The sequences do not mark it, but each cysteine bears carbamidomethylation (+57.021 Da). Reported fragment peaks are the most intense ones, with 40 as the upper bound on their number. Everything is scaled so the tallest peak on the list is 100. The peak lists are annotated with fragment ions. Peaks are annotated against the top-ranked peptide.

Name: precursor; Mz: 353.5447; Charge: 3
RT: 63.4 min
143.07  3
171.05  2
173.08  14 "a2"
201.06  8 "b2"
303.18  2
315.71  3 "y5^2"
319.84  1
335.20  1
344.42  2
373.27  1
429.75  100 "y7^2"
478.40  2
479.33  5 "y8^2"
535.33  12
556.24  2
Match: TVIDLVDKR (0.99)
Modifications: none
Intensity explained: 83%
Cleavages seen: 3 of 8
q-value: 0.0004
Source protein: 4-hydroxy-tetrahydrodipicolinate synthase (dapA, A6QGU6)
Position in protein: 64-72
Species: Staphylococcus aureus
Precursor neutral mass: 1057.612 Da
Order not shown by the fragments: I3-D4, L5-R9

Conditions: Origin (species): Staphylococcus aureus subsp. aureus str. Newman. Proteins were subjected to digestion with trypsin. MS/MS fragmentation: CID. Low-resolution MS/MS; allow 0.5 m/z on fragment masses.